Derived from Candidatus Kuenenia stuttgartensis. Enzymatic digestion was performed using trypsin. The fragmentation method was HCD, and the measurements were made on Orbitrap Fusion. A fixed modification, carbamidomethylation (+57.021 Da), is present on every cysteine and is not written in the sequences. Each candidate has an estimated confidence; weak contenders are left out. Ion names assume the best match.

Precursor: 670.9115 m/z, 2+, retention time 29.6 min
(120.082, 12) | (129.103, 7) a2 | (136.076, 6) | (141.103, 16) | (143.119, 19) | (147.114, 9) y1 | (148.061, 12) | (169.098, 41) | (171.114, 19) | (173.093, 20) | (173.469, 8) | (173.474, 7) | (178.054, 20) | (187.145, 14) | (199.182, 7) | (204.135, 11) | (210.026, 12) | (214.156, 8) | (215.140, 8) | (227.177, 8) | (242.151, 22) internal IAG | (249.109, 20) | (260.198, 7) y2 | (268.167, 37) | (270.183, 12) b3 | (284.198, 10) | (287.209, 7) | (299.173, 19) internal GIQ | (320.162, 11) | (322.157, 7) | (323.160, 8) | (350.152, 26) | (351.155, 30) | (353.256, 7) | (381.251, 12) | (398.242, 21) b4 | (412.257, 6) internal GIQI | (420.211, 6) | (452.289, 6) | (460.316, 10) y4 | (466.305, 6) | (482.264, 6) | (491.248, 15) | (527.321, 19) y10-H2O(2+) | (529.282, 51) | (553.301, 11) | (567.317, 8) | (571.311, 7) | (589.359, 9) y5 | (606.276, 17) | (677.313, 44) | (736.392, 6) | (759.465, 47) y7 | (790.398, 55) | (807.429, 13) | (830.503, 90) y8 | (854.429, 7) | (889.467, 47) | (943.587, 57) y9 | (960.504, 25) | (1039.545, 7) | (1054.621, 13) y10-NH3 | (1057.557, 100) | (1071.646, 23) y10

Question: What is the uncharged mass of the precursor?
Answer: (m/z − 1.00728) × 2 = 1339.808 Da.

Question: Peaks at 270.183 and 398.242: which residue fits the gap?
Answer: Subtraction gives 128.059, which matches the residue mass of glutamine (Q) (128.059).

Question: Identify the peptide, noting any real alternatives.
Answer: VGIQIAGLETVIK
Est. probability: 99%

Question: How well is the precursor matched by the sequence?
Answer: A theoretical m/z of 670.9110 puts the error at +0.7 ppm.

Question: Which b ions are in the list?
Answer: b3 and b4.

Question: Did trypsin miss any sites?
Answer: Zero.

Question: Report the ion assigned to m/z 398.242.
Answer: The peak at m/z 398.242 is assigned to b4, which represents the first 4 residues (VGIQ), charge 1+.